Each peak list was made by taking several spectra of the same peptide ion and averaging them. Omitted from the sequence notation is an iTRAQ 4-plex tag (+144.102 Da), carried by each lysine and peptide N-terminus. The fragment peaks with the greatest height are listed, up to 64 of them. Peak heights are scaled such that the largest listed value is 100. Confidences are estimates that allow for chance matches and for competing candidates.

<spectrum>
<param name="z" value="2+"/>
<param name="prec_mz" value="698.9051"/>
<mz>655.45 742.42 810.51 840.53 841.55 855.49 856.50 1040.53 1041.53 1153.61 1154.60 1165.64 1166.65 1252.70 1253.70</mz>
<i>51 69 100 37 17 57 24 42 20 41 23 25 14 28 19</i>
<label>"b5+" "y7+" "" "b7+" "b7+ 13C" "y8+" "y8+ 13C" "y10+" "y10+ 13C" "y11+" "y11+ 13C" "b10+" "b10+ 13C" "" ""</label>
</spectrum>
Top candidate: VINALANPIDGR
Chance of being right: 0.99
Modified residues: only the fixed ones
Formula: C58[13C]3H105N18[15N]O18
Theoretical neutral mass: 1395.7956 Da
Explained intensity: 74%
Backbone bonds with an ion: 6 of 11
From protein: ATP synthase subunit alpha, chloroplastic (atpA, P56757)
Residues: 108-119
Protein's organism: Arabidopsis thaliana

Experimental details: The sample was taken from Arabidopsis thaliana. How were the ions fragmented? By CID. The fragment scans are low resolution (about ±0.5 m/z).